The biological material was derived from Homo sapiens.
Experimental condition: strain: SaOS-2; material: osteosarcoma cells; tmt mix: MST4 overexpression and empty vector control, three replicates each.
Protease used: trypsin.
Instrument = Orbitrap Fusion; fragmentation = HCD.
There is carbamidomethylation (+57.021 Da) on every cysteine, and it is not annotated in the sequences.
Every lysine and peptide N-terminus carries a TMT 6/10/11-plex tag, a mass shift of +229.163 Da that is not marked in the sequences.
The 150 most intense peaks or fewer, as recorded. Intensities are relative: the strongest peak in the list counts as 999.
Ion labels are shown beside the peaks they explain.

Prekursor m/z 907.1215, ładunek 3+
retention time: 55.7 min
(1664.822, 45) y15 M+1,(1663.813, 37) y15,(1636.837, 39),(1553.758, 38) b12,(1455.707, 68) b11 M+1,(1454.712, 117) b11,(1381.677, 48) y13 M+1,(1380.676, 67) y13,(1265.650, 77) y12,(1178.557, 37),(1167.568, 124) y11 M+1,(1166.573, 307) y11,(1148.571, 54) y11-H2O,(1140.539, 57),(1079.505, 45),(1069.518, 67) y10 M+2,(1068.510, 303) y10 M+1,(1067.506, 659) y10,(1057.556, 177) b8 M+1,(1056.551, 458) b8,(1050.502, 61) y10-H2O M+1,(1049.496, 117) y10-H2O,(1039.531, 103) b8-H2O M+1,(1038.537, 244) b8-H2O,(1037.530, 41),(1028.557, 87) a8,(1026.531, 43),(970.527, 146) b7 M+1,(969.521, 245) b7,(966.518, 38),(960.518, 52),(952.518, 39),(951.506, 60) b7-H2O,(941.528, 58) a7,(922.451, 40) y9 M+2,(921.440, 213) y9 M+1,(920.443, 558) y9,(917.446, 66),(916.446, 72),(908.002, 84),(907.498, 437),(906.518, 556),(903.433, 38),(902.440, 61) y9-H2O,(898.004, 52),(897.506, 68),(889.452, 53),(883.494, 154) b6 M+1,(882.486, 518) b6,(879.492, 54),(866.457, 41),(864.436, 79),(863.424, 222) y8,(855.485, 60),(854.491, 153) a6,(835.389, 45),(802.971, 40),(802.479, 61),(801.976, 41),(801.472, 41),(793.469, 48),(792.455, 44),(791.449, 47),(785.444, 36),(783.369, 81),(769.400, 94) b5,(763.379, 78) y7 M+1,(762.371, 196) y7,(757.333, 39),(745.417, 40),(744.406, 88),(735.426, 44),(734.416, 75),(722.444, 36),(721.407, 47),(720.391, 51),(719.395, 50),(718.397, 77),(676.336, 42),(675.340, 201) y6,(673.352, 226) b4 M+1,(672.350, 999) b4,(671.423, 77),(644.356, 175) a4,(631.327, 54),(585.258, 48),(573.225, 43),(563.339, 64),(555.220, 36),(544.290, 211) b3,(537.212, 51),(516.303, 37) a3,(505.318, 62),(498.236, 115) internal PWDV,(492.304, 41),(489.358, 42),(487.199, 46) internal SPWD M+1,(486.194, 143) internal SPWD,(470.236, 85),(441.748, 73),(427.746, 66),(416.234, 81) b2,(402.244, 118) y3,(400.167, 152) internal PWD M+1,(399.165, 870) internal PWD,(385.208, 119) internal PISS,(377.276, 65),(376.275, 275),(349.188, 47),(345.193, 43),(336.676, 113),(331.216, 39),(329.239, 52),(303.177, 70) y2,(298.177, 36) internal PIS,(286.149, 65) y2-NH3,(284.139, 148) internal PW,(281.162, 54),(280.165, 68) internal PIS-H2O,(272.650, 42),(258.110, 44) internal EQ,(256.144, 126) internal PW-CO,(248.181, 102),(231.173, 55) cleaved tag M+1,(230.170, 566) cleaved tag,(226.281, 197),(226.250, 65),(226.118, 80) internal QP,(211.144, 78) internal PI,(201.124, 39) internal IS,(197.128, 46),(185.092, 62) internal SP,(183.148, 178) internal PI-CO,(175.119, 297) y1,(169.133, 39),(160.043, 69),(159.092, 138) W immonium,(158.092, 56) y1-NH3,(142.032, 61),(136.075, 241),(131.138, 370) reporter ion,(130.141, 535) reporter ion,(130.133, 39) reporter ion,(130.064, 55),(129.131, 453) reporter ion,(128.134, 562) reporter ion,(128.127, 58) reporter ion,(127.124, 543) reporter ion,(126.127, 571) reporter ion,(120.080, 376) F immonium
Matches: {"GEQQPISSPWDVVFGTSGSEVQR": "99%"}
Chemical formula: C116[13C]4H184N31[15N]O40
Share of listed intensity explained: 73%
Backbone bonds with an ion: 18 of 22
Protein: NHL repeat-containing protein 2 (NHLRC2, Q8NBF2)
Protein's organism: Homo sapiens
Order not shown by the fragments: G1-E2, P9-W10, G18-E20